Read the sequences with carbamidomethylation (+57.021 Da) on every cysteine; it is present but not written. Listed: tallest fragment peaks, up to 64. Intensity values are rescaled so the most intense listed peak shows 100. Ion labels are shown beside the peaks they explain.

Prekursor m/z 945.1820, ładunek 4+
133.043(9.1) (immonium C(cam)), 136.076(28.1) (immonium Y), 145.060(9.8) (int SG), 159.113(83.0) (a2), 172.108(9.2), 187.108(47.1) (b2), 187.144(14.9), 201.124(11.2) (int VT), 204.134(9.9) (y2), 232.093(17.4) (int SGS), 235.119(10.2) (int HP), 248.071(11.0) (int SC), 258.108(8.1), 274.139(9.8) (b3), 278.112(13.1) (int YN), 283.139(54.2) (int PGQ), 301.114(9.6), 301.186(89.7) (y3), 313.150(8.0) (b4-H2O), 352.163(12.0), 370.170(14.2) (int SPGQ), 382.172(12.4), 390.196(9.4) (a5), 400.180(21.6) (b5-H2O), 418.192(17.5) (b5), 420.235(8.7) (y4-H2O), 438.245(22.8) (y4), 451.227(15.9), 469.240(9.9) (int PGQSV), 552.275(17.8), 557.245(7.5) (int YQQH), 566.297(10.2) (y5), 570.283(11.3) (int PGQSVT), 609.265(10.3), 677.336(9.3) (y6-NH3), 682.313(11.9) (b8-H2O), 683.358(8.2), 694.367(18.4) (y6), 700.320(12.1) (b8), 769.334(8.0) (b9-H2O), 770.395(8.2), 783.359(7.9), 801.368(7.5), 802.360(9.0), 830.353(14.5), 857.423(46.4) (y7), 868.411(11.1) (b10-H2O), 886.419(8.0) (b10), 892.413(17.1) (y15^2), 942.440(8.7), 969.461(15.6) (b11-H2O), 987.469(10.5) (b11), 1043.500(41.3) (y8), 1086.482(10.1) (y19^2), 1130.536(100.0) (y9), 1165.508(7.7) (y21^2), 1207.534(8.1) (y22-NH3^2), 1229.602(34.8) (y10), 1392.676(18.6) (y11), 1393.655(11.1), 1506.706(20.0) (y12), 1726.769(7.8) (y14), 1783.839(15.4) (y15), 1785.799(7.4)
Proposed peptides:
1. SVSGSPGQSVTISCTGTSSDVGGYNYVSWYQQHPGK [99%]
Molecular formula: C162H241N45O58S
Calculated monoisotopic mass: 3776.7013 Da
Precursor error: -0.6 ppm
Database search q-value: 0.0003
Source protein: Immunoglobulin lambda variable 2-11 (IGLV2-11, P01706)
Protein positions: 28-63
Protein's organism: Homo sapiens
Neutral mass: 3776.699 Da

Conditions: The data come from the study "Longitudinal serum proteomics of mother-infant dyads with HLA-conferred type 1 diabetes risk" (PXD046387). Taxonomy: Homo sapiens. Recorded for this sample: material: serum; clinical group: HLA-conferred type 1 diabetes risk. The protease here was trypsin. Instrument: Q Exactive HF; fragmentation: HCD.